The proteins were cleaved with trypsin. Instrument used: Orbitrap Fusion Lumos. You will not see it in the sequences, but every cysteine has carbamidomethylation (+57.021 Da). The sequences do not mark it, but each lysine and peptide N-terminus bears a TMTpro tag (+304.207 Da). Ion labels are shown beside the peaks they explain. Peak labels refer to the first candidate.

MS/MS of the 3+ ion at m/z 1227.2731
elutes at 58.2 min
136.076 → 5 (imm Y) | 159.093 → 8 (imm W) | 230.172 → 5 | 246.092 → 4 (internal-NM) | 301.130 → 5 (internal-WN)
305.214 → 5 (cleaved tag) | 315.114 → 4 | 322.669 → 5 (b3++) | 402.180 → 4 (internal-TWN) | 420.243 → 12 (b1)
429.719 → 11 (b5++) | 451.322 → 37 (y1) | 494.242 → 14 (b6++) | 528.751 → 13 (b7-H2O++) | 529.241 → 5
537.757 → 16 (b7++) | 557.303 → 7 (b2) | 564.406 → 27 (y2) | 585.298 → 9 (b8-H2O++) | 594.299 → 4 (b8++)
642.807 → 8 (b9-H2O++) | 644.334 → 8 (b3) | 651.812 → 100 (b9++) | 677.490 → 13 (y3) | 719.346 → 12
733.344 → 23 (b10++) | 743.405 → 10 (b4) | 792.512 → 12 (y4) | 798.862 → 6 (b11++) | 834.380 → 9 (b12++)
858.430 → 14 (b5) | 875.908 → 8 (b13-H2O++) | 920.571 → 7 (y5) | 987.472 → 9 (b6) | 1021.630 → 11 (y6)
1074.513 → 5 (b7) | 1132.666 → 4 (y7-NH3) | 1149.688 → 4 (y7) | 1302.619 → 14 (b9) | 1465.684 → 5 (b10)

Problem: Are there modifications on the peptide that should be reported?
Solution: The answer is no.

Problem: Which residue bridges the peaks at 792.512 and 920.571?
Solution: The observed gap, 128.059, agrees with the residue mass of glutamine (Q), 128.059.

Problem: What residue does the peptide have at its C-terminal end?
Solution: Lysine, K.

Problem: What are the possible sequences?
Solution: {"DHSVDESLDYMATWNMSMLQTQDIIK": "firm"}